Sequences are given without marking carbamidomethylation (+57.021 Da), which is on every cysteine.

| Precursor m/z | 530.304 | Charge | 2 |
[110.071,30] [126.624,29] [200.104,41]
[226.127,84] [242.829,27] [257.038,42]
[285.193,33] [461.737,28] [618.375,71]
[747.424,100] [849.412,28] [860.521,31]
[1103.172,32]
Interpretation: AGALEMALKR (prob. 0.90)
Elemental formula: C45H82N14O13S
Monoisotopic mass: 1058.5906 Da
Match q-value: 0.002
Species: Homo sapiens
Order not fixed by the main ion series: A1-A3, M6-R10
Identified fragments:
ion	m/z
b3	200.10
y5	618.38
y6	747.42

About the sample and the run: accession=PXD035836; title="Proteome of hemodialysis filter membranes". The biological source of the sample is Homo sapiens. The sample: material: hemodialysis membrane eluate; clinical group: end stage renal disease; treatment: hemodialysis; extract: chaotropic buffer elution; time: day 5; method: Orbitrap Exploris 480 with FAIMS. Cleavage enzyme: trypsin. Fragmentation = HCD.